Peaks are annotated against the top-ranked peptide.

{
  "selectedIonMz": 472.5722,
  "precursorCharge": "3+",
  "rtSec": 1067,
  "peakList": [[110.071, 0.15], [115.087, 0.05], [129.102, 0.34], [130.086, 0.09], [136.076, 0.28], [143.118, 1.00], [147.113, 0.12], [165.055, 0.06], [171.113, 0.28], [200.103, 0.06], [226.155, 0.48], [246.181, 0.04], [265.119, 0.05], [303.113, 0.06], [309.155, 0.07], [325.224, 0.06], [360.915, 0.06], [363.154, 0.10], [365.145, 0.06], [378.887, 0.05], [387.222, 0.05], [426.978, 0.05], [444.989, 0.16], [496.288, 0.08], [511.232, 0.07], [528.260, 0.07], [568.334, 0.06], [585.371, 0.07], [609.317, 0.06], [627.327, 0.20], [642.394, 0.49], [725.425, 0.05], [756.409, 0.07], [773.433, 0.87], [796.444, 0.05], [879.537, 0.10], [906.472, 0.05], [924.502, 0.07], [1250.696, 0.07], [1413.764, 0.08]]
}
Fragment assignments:
y1 +K	147.113
y4 +QHR	568.334
y6 +DL	796.444
y7 +Q	924.502
b2 +AQ	200.103
y1-H2O	129.102
y1-NH3	130.086
imm(H)	110.071
imm(Y)	136.076
Best hit: AQYEQDLQHRK, probability 0.90
Calculated mass: 1414.6953 Da
Intensity explained: 20%
Bond coverage: 5 of 10
Protein: Protein phosphatase 1 regulatory inhibitor subunit 16B (PPP1R16B, Q96T49)
Location: 38-48
Order taken from the database: A1-Q2, Y3-E4, D6-L7, Q8-R10

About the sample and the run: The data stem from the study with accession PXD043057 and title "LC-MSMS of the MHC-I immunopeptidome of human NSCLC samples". The sample derives from Homo sapiens. Experimental condition: material: lung tumor tissue; clinical group: non-small cell lung carcinoma; extract: MHC class I immunoprecipitation (W6/32), eluted peptides. Data were acquired on peptides that had not been treated with a protease. The mass spectrometer used for acquisition was orbitrap.